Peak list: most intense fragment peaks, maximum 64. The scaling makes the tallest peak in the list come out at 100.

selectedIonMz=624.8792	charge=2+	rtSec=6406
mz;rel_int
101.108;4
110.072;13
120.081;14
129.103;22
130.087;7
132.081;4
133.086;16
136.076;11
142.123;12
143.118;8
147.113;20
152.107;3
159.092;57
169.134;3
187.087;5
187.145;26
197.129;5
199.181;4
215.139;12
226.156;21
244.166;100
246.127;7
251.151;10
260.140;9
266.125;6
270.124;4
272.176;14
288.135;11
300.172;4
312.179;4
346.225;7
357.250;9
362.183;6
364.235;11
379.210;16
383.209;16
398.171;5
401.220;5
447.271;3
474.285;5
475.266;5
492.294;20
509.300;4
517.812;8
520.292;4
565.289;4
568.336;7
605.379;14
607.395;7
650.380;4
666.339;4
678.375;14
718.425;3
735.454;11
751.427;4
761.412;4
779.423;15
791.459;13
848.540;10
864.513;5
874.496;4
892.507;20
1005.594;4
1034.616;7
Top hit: ITWIQHLIPK (0.99)
Mods: none | Elemental formula: C61H97N15O13 | Share of listed intensity explained: 75% | Cleavages seen: 9 of 9 | From protein: Proteasome activator complex subunit 2 (PSME2, Q9UL46) | Termini: one end was not made by the enzyme | Residues whose order the peaks leave open: none
Fragment ions:
101.108: imm K
110.072: imm H
129.103: y1-H2O
130.087: y1-NH3
147.113: y1
159.092: imm W
187.145: a2
197.129: b2-H2O
215.139: b2
226.156: y2-H2O
244.166: y2
251.151: internal-HL
260.140: internal-TW-CO
266.125: internal-QH
270.124: internal-TW-H2O
272.176: internal-WI-CO
288.135: internal-TW
300.172: internal-WI
357.250: y3
364.235: internal-HLI
379.210: internal-IQH
383.209: b3-H2O
401.220: b3
492.294: internal-IQHL
509.300: y8-NH3++
517.812: y8++
565.289: internal-WIQH
568.336: y9++
607.395: y5
718.425: y6-NH3
735.454: y6
751.427: a6
761.412: b6-H2O
779.423: b6
848.540: y7
864.513: a7
874.496: b7-H2O
892.507: b7
1005.594: b8
1034.616: y8

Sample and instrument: The sample was taken from Homo sapiens. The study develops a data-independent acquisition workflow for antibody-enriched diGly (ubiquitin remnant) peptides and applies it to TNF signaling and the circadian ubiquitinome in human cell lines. Recorded for this sample: strain: U2OS; material: cells; treatment: MG132 (proteasome inhibitor); dose: 10 µM; time: 4 h; medium: DMEM with 10% fetal bovine serum; extract: diGly (K-ε-GG) antibody enrichment; fraction: pool P1. Peptides were produced with trypsin as the protease. Instrument: Q Exactive (fragmentation by HCD).